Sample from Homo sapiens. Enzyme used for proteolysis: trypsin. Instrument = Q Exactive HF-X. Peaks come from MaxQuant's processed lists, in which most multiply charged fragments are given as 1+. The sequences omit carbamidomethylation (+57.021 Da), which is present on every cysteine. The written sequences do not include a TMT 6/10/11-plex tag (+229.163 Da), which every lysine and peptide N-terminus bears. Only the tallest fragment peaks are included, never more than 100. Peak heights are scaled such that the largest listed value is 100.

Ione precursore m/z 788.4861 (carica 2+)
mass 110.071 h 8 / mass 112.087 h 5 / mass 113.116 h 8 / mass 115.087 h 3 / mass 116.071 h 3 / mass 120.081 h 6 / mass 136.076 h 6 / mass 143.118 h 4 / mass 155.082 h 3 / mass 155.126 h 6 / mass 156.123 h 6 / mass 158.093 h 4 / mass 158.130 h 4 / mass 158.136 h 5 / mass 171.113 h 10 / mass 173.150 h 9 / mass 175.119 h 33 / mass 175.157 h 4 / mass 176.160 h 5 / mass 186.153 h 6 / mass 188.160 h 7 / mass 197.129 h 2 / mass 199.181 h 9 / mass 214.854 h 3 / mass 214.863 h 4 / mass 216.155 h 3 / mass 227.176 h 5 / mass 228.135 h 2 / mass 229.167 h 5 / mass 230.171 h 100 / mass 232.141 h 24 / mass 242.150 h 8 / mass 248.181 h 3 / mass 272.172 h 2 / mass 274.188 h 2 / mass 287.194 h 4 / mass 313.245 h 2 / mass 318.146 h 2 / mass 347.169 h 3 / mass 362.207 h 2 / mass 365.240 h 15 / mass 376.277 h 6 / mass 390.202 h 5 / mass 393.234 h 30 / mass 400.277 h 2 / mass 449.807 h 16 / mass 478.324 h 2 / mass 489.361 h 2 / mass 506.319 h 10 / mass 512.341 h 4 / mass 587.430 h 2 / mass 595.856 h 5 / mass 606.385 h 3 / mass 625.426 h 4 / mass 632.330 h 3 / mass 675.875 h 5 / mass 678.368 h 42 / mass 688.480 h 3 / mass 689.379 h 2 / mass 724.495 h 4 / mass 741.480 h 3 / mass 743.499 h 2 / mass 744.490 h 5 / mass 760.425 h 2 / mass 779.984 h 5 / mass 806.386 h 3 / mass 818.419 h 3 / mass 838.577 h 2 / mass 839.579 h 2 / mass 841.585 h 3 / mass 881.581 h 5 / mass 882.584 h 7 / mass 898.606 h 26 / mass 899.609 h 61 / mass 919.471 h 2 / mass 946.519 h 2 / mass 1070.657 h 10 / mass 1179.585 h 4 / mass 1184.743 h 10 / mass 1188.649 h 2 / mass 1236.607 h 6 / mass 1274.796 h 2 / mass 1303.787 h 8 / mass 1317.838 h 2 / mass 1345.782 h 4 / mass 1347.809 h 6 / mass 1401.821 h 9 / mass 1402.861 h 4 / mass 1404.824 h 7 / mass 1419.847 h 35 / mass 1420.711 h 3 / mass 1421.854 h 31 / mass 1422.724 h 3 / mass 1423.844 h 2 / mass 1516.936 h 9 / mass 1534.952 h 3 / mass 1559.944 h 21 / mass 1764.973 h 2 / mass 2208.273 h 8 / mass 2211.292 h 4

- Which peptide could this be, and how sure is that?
  #1 YLGDGPKLVR, probability 99%

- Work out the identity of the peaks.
  imm R-17 112.087; imm Y 136.076; y1-17 158.093; y1 175.119; tag ion 230.171; y2 274.188; a1 365.240; b1 393.234; y6(2+) 449.807; a2 478.324; b2 506.319; internal GPK 512.341; internal GPKL 625.426; b4 678.368; y5 841.585; y6-17 881.581; y6 898.606; y8 1070.657

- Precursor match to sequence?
  Calculated m/z: 788.4848; error: +1.7 ppm.

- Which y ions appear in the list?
  y1, y2, y5, y6 and y8.

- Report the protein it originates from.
  26S proteasome regulatory subunit 4 (PSMC1, P62191), residues 259 to 268.

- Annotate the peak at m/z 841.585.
  Ion y5 is the peak at m/z 841.585: the last 5 residues (PKLVR), charge 1+.